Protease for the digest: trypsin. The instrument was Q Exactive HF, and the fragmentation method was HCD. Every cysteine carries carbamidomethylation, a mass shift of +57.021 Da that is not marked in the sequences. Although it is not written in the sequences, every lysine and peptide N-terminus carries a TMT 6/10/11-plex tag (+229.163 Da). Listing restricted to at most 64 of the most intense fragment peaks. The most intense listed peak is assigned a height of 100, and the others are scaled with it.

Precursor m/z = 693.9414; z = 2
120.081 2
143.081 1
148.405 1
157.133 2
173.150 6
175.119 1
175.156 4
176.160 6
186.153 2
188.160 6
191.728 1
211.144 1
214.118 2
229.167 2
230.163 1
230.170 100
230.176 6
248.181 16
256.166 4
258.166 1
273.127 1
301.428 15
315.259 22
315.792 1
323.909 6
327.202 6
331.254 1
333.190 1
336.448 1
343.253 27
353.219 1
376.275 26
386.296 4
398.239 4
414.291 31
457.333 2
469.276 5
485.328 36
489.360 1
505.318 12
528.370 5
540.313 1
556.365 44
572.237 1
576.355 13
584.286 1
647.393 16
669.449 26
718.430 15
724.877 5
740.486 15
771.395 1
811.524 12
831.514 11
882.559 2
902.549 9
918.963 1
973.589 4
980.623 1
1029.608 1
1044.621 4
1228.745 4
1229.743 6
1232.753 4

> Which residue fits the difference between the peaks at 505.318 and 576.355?
Between the peaks lies a gap of 71.037, matching alanine (A), for which the residue mass is 71.037.

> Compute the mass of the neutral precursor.
The value is 1385.868 Da, the product of (m/z − 1.00728) and 2.

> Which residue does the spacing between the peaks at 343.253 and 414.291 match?
The distance between the peaks is 71.038, which fits the residue mass of alanine (A), 71.037.

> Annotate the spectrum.
376.275 -> y1 +K, 505.318 -> y2 +E, 576.355 -> y3 +A, 647.393 -> y4 +A, 718.430 -> y5 +A, 831.514 -> y6 +L, 902.549 -> y7 +A, 973.589 -> y8 +A, 1044.621 -> y9 +A, 343.253 -> b1 +L, 414.291 -> b2 +A, 485.328 -> b3 +A, 556.365 -> b4 +A, 669.449 -> b5 +L, 740.486 -> b6 +A, 811.524 -> b7 +A, 882.559 -> b8 +A, 315.259 -> a1, 386.296 -> a2, 457.333 -> a3, 528.370 -> a4, 143.081 -> int AA, 214.118 -> int AAA, 256.166 -> int AAL, 327.202 -> int AAAL, 230.170 -> intact tag

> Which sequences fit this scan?
1. LAAALAAAEK | 99%

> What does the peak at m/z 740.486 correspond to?
The identity of the m/z 740.486 peak is b6: the first 6 residues (LAAALA), charge 1+.